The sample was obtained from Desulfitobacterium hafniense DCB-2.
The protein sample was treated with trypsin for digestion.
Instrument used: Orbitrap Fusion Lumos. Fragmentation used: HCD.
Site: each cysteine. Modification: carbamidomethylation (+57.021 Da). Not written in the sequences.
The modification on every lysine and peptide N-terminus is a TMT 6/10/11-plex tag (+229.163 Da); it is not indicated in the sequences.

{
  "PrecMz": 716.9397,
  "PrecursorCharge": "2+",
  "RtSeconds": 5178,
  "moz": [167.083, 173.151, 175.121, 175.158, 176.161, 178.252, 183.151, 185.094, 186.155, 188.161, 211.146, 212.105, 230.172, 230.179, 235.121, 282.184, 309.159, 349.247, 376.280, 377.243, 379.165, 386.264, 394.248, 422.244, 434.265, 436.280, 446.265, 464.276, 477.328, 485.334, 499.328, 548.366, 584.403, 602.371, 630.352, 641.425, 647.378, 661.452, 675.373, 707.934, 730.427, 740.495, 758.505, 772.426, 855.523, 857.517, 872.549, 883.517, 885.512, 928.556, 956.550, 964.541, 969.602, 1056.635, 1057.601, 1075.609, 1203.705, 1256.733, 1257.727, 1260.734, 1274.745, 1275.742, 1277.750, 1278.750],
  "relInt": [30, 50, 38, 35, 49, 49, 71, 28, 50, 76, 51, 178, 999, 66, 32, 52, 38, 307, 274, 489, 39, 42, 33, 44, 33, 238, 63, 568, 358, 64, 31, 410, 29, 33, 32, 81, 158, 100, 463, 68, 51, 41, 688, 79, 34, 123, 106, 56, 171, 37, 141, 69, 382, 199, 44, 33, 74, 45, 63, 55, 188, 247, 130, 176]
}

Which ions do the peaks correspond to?
376.280 y1, 477.328 y2, 548.366 y3, 661.452 y4, 758.505 y5, 872.549 y6, 969.602 y7, 1056.635 y8, 377.243 b1, 464.276 b2, 675.373 b4, 772.426 b5, 885.512 b6, 956.550 b7, 1057.601 b8, 740.495 y5-H2O, 855.523 y6-NH3, 446.265 b2-H2O, 349.247 a1, 436.280 a2, 647.378 a4, 857.517 a6, 928.556 a7, 707.934 prec-H2O++, 167.083 internal-SP-H2O, 183.151 internal-PL-CO, 185.094 internal-SP, 211.146 internal-PL, 212.105 internal-PN, 282.184 internal-PLA, 309.159 internal-PNP, 422.244 internal-PNPL, 230.172 cleaved tag

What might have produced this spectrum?
FSPNPLATK - 0.99

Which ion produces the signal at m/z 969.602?
The signal at m/z 969.602 is annotated y7: the last 7 residues (PNPLATK), charge 1+.

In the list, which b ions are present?
b1, b2, b4, b5, b6, b7 and b8.

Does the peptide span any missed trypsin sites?
No missed sites.

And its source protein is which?
Uncharacterized protein (Dhaf_4653, B8FXP9), residues 44 to 52.